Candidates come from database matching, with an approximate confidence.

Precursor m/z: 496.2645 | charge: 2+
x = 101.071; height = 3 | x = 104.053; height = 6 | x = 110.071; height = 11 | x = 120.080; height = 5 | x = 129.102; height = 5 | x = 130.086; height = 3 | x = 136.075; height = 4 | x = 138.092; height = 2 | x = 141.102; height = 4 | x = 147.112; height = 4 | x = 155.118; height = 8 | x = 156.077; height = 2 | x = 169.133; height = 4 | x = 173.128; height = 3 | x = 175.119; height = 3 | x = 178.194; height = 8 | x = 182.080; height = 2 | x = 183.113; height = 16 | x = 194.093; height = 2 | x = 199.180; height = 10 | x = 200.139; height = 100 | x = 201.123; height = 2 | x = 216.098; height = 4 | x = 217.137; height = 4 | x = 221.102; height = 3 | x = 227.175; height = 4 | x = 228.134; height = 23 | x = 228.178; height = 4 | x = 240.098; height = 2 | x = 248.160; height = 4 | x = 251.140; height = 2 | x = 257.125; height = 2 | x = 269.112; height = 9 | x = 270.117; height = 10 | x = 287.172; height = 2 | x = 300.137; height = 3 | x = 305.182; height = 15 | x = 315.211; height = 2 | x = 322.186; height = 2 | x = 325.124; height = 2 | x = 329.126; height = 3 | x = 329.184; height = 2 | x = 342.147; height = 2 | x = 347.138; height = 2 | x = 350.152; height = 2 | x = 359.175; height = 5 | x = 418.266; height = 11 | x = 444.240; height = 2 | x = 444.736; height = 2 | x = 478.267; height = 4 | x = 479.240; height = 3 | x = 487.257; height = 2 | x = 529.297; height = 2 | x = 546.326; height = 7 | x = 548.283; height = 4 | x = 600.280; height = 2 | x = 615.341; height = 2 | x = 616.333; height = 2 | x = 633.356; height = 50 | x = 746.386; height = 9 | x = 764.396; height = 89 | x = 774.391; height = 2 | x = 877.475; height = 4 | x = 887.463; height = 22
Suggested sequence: NLMSQLGTK
Confidence: 0.99
Modifications: none
Formula: C41H74N12O14S
Monoisotopic mass: 990.5168 Da
Explained intensity: 68%
Protein match: Syntaxin-12 (STX12, Q86Y82)
Residues: 45-53
Organism: Homo sapiens
Residues the ladder does not order: none
What each peak is:
x = 101.071; height = 3; id = imm Q | x = 104.053; height = 6; id = imm M | x = 110.071; height = 11; id = n/a | x = 120.080; height = 5; id = n/a | x = 129.102; height = 5; id = y1-H2O | x = 130.086; height = 3; id = y1-NH3 | x = 136.075; height = 4; id = n/a | x = 138.092; height = 2; id = n/a | x = 141.102; height = 4; id = n/a | x = 147.112; height = 4; id = y1 | x = 155.118; height = 8; id = n/a | x = 156.077; height = 2; id = n/a | x = 169.133; height = 4; id = n/a | x = 173.128; height = 3; id = n/a | x = 175.119; height = 3; id = n/a | x = 178.194; height = 8; id = n/a | x = 182.080; height = 2; id = n/a | x = 183.113; height = 16; id = n/a | x = 194.093; height = 2; id = n/a | x = 199.180; height = 10; id = n/a | x = 200.139; height = 100; id = a2 | x = 201.123; height = 2; id = y4-NH3(2+) | x = 216.098; height = 4; id = internal-SQ | x = 217.137; height = 4; id = n/a | x = 221.102; height = 3; id = n/a | x = 227.175; height = 4; id = n/a | x = 228.134; height = 23; id = b2 | x = 228.178; height = 4; id = n/a | x = 240.098; height = 2; id = n/a | x = 248.160; height = 4; id = y2 | x = 251.140; height = 2; id = n/a | x = 257.125; height = 2; id = n/a | x = 269.112; height = 9; id = n/a | x = 270.117; height = 10; id = n/a | x = 287.172; height = 2; id = y3-H2O | x = 300.137; height = 3; id = n/a | x = 305.182; height = 15; id = y3 | x = 315.211; height = 2; id = n/a | x = 322.186; height = 2; id = n/a | x = 325.124; height = 2; id = n/a | x = 329.126; height = 3; id = internal-MSQ-H2O | x = 329.184; height = 2; id = internal-SQL | x = 342.147; height = 2; id = b3-NH3 | x = 347.138; height = 2; id = internal-MSQ | x = 350.152; height = 2; id = n/a | x = 359.175; height = 5; id = b3 | x = 418.266; height = 11; id = y4 | x = 444.240; height = 2; id = n/a | x = 444.736; height = 2; id = n/a | x = 478.267; height = 4; id = n/a | x = 479.240; height = 3; id = n/a | x = 487.257; height = 2; id = prec-H2O(2+) | x = 529.297; height = 2; id = y5-NH3 | x = 546.326; height = 7; id = y5 | x = 548.283; height = 4; id = n/a | x = 600.280; height = 2; id = n/a | x = 615.341; height = 2; id = y6-H2O | x = 616.333; height = 2; id = y6-NH3 | x = 633.356; height = 50; id = y6 | x = 746.386; height = 9; id = y7-H2O | x = 764.396; height = 89; id = y7 | x = 774.391; height = 2; id = n/a | x = 877.475; height = 4; id = y8 | x = 887.463; height = 22; id = n/a

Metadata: Material from Homo sapiens was analysed. Sample conditions: material: retinal pigment epithelium, organelle-enriched fraction; clinical group: no AMD (Minnesota Grading System stage 1). Protease for the digest: trypsin. Tandem mass spectra were obtained on Orbitrap Fusion Lumos.